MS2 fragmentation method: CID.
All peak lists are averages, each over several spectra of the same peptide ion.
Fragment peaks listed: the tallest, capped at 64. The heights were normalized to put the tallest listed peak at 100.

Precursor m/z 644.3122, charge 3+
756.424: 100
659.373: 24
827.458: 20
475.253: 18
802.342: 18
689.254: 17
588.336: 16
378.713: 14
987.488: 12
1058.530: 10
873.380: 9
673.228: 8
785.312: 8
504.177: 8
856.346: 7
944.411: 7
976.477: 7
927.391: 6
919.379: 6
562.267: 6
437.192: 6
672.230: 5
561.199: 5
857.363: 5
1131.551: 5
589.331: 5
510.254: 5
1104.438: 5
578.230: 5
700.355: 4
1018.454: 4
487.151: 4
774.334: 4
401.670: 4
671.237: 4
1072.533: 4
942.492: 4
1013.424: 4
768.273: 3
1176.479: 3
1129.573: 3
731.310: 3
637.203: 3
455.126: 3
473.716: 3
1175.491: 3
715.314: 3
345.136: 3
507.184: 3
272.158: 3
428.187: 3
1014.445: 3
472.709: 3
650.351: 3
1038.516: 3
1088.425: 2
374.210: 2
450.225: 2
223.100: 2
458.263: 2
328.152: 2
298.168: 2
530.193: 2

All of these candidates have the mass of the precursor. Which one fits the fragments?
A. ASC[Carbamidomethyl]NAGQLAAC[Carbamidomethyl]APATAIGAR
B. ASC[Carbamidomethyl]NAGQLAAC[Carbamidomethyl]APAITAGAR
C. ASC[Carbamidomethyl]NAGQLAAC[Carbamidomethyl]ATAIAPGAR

ASC[Carbamidomethyl]NAGQLAAC[Carbamidomethyl]APAITAGAR, option B. b and y ions matched: 16 for A, 18 for B and 14 for C.

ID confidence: 99%
Marked peaks: 756.424 [y8] | 659.373 [y7] | 827.458 [y9] | 475.253 [y5] | 802.342 [b8] | 689.254 [b7] | 588.336 [y6] | 378.713 [y8++] | 987.488 [y10] | 1058.530 [y11] | 873.380 [b9] | 785.312 [b8-NH3] | 504.177 [b5] | 856.346 [b9-NH3] | 944.411 [b10] | 927.391 [b10-NH3] | 672.230 [b7-NH3] | 561.199 [b6] | 857.363 [b9-NH3 isotope] | 589.331 [y6 isotope] | 1104.438 [b11] | 487.151 [b5-NH3] | 774.334 [a8] | 671.237 [b7-H2O] | 1176.479 [b12 isotope] | 1129.573 [y12] | 1175.491 [b12] | 374.210 [y4]